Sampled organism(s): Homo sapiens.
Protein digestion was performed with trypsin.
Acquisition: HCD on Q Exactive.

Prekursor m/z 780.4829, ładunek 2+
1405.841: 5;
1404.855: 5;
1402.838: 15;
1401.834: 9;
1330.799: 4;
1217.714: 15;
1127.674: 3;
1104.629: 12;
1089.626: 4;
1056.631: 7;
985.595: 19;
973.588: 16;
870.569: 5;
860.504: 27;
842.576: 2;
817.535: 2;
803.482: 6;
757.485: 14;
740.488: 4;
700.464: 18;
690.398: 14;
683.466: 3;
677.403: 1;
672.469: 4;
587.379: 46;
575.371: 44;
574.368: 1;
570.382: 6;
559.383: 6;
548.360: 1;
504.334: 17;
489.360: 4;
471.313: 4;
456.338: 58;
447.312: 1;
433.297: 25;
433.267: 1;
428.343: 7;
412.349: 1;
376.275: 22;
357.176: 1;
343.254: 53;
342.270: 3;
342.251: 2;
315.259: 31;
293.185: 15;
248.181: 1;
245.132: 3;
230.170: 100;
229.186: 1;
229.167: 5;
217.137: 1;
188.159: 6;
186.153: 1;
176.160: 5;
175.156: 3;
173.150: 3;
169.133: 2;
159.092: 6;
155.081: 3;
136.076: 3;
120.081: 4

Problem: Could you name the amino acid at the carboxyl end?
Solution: K, that is, lysine.

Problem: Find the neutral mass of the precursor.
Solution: 1558.951 Da, i.e. (m/z − 1.00728) × 2.

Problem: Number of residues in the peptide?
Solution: A total of 11 residues.

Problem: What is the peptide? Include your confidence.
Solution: [TMT6plex]-ILMLGLDAAGK[TMT6plex] (confidence 99%)

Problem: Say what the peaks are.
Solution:
- 217.137: internal LM-CO
- 230.170: whole tag
- 245.132: internal LM
- 315.259: a1
- 343.254: b1
- 357.176: internal GLDA
- 376.275: y1
- 428.343: a2
- 433.297: y2
- 456.338: b2
- 504.334: y3
- 559.383: a3
- 575.371: y4
- 587.379: b3
- 672.469: a4
- 690.398: y5
- 700.464: b4
- 757.485: b5
- 803.482: y6
- 842.576: a6
- 860.504: y7
- 870.569: b6
- 973.588: y8
- 985.595: b7
- 1056.631: b8
- 1104.629: y9
- 1127.674: b9
- 1217.714: y10

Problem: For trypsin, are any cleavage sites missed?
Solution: No site was missed.

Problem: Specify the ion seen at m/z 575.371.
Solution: Assignment for m/z 575.371: y4, i.e. the last 4 residues (AAGK), charge 1+.

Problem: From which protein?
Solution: ADP-ribosylation factor 6 (ARF6, P62330), residues 16 to 26.